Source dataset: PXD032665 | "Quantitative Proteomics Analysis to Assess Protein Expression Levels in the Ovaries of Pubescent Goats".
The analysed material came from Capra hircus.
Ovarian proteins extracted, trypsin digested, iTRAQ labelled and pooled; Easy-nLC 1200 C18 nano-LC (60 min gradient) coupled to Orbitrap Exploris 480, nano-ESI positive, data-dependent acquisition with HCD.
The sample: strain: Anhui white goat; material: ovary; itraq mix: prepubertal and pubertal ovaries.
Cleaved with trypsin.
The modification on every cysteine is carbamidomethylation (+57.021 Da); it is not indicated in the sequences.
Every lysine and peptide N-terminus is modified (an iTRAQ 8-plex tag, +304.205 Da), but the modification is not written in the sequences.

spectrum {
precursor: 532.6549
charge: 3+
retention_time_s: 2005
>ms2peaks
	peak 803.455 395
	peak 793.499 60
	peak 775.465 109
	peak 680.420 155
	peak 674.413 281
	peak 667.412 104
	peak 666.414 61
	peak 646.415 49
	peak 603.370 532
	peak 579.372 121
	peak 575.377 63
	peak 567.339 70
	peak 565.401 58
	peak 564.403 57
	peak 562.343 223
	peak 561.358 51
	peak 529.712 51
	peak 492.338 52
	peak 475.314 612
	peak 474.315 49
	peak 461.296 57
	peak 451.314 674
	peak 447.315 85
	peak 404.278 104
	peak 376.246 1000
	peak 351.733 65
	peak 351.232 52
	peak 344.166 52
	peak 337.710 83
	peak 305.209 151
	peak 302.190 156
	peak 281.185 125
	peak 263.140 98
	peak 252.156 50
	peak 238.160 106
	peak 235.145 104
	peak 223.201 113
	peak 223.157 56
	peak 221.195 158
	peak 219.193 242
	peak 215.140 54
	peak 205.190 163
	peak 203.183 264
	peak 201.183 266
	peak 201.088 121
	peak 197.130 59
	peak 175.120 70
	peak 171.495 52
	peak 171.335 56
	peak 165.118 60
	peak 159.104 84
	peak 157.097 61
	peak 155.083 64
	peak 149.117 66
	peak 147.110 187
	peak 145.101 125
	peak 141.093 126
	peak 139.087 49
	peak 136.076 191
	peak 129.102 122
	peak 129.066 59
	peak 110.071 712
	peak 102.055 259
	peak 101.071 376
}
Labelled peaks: 451.314 y1 | 579.372 y2 | 680.420 y3 | 793.499 y4 | 376.246 b1 | 475.314 b2 | 603.370 b3 | 674.413 b4 | 803.455 b5 | 561.358 y2-H2O | 562.343 y2-NH3 | 447.315 a2 | 575.377 a3 | 646.415 a4 | 101.071 imm. Q | 102.055 imm. E | 305.209 tag ion
Possible peptides:
* AVQAELTQK (secure, 99%)
PTMs: only the fixed ones
Theoretical neutral mass: 1594.9504 Da
Explained intensity: 49%
Bond coverage: 8 of 8
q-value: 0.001
Precursor neutral mass: 1594.943 Da
Residues the ladder does not order: none